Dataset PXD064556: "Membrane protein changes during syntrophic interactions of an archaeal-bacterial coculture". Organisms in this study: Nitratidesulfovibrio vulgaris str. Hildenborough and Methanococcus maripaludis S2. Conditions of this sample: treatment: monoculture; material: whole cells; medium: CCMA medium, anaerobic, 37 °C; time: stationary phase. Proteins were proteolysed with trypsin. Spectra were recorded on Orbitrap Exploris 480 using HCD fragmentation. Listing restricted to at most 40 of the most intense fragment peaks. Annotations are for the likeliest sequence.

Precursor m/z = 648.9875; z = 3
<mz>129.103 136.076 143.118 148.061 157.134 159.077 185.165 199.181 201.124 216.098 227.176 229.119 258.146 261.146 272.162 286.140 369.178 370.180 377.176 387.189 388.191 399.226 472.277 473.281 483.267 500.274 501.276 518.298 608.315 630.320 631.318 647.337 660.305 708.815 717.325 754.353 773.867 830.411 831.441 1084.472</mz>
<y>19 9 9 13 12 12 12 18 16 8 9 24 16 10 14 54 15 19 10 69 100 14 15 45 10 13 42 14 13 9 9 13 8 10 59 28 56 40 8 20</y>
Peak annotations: {"148.061": "y1", "518.298": "y4", "647.337": "y5", "660.305": "y11²⁺", "717.325": "y12²⁺", "773.867": "y13²⁺", "830.411": "y14²⁺", "286.140": "b3", "399.226": "b4", "708.815": "y12-NH3²⁺", "258.146": "a3", "199.181": "internal II-CO", "227.176": "internal II"}
Candidate sequences:
  DGIIINEDDEAIEKKNE | low
  DGIIINEDEEAVEKKNE | low
Neutral mass: 1943.941 Da